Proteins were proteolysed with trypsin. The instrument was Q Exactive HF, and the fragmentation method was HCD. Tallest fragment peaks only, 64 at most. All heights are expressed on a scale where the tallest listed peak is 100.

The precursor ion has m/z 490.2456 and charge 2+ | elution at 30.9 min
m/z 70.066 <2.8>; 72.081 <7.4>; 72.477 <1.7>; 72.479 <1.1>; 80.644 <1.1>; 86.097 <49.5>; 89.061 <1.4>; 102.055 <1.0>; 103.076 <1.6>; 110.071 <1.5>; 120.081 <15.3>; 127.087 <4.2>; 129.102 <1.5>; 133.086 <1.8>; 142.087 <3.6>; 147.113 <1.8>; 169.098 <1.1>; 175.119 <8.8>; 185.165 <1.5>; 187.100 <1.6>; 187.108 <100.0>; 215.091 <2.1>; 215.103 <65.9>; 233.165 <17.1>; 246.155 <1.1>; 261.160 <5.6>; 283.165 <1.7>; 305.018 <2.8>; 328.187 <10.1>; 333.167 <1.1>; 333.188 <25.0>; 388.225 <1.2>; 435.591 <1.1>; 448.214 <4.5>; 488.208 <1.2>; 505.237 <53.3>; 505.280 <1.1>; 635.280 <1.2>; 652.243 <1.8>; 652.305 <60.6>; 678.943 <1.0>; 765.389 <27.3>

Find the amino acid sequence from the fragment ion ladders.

The precursor at m/z 490.2456 with charge 2+ has a neutral mass of 978.477 Da.

With water plus a proton (19.018) as the starting point, the y ladder from the C-terminus reads:
y1 175.119: +156.101 = R
y2 246.155: +71.036 = A
y3 333.188: +87.033 = S
y4 448.214: +115.026 = D
y5 505.237: +57.023 = G
y6 652.305: +147.068 = F
y7 765.389: +113.084 = L/I
From the last y ion to the whole peptide (MH+): 214.09 = possibly D + V (order not shown)

b series (read from the N-terminus; start 1.007, a proton):
b2 215.103: +214.096 = possibly D + V (order not shown)
b3 328.187: +113.084 = L/I

That gives <gap 214.096>LFGDSAR; these steps do not settle the rest. L = Leu or Ile.

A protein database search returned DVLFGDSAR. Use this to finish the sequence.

DV accounts for the 214.096 gap (calc. 214.095).
Whole peptide: calculated 978.477 Da, measured 978.477.

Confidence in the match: near certain
Ions assigned:
mz,ion
187.108,a2
215.103,b2
652.305,y6
505.237,y5
86.097,imm(L/I)
765.389,y7
333.188,y3
233.165,int LF-CO
120.081,imm(F)
328.187,b3
175.119,y1
72.081,imm(V)
261.160,int LF
448.214,y4
488.208,y5-NH3
635.280,y6-NH3
246.155,y2